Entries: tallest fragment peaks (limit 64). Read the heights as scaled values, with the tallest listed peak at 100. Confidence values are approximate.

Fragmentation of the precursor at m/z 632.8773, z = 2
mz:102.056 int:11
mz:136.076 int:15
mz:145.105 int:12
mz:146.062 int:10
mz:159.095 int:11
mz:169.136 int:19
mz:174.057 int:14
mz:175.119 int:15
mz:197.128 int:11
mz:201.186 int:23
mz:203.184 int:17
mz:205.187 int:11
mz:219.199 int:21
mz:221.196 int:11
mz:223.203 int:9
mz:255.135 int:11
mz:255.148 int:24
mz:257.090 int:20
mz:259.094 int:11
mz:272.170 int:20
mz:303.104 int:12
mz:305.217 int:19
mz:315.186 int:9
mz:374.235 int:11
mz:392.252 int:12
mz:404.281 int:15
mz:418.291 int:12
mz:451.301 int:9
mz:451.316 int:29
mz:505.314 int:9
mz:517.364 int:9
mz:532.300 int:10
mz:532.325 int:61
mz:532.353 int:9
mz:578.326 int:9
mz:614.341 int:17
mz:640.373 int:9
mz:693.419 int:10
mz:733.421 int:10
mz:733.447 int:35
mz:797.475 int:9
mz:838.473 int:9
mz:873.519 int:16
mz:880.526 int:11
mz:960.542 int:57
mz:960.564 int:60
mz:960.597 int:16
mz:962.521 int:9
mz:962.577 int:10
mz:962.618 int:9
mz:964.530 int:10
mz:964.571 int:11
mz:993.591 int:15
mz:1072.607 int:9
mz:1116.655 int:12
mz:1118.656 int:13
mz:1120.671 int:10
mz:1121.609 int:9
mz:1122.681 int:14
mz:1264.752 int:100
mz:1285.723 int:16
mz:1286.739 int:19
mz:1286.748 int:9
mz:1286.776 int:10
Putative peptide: (+304.21)-SLLDFLPR (probable)
Formula: C52[13C]7H97N14[15N]O15; Theoretical neutral mass: 1263.7494 Da; Matched intensity: 28%; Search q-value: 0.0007; Protein: SEC24 homolog C, COPII coat complex component (SEC24C, A0ABI7ZV11); Residues: 554-561; Taxon: Felis catus; Observed mass: 1263.740 Da
Ions assigned: [(175.119, "y1"), (272.170, "y2"), (532.325, "y4"), (873.519, "y7"), (392.252, "b1"), (733.447, "b4"), (993.591, "b6"), (255.148, "y2-NH3"), (1264.752, "p")]

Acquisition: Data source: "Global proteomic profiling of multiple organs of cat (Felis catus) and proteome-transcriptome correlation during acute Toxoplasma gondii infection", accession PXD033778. Organism(s): Felis catus. Conditions of this sample: time: 7 days post-infection. Digestion protease: trypsin. Mass spectrometer: TripleTOF 5600.